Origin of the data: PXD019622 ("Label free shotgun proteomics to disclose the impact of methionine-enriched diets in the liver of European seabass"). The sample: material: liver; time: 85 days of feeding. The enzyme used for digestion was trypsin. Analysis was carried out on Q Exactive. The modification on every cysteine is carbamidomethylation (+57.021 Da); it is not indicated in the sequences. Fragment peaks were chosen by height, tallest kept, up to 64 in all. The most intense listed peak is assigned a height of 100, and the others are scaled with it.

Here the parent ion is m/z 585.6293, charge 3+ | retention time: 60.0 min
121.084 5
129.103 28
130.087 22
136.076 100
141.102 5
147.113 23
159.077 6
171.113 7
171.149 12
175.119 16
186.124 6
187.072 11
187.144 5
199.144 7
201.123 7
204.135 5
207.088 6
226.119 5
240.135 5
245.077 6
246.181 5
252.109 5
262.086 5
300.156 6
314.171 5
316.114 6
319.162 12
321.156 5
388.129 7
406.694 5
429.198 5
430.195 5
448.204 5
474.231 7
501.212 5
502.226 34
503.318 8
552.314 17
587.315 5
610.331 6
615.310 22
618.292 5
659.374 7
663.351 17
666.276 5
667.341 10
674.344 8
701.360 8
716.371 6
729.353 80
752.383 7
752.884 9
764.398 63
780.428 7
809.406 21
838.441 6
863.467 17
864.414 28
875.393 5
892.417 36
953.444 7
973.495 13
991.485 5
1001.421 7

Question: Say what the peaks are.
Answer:
175.119: y1
552.314: y4
667.341: y5
780.428: y6
752.383: y11++
809.406: y12++
252.109: b2
406.694: b6++
321.156: y2-NH3
136.076: Y immonium
752.884: y11++ 13C

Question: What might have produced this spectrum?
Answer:
  HNFRQEYLDTLYR, 0.90

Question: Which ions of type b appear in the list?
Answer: b2 and b6.